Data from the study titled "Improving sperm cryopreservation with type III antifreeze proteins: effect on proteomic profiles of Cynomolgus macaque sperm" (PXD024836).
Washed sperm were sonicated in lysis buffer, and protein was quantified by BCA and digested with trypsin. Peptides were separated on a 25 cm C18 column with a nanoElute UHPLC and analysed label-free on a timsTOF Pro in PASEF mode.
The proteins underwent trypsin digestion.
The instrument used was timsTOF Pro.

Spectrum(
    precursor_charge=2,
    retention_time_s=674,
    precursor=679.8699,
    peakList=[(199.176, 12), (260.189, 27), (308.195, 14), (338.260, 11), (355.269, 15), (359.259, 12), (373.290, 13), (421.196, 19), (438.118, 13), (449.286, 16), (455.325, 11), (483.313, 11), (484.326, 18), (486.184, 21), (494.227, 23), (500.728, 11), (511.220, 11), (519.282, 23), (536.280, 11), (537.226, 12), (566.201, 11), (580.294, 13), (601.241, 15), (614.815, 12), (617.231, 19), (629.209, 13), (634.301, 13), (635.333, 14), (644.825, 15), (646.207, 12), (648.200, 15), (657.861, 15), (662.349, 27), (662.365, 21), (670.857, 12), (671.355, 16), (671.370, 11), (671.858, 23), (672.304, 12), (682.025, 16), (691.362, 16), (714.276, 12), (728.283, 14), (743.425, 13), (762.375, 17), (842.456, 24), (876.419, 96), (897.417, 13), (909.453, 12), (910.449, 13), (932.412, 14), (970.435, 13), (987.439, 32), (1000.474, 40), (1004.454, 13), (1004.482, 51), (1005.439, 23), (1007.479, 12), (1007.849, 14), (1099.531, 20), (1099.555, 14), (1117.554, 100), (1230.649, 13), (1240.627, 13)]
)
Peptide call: KLIQNQDC(+57.02)VLK (almost certain, 98%)
Elemental formula: C58H103N17O18S
Calculated mass: 1357.7388 Da
Mass error: -9.9 ppm
Backbone bonds with an ion: 7 of 10
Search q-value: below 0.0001
Residues whose order the peaks leave open: Q6-C8, L10-K11
Marked peaks:
* 1117.554 = y9
* 876.419 = y7
* 1004.482 = y8
* 1000.474 = b8
* 987.439 = y8-NH3
* 671.858 = p-H2O^2 13C2
* 494.227 = y8-NH3^2
* 762.375 = y6
* 671.355 = p-H2O^2 13C
* 355.269 = b3
* 1099.555 = b9
* 1230.649 = y10
* 359.259 = y3
* 670.857 = p-H2O^2
* 671.370 = p-NH3^2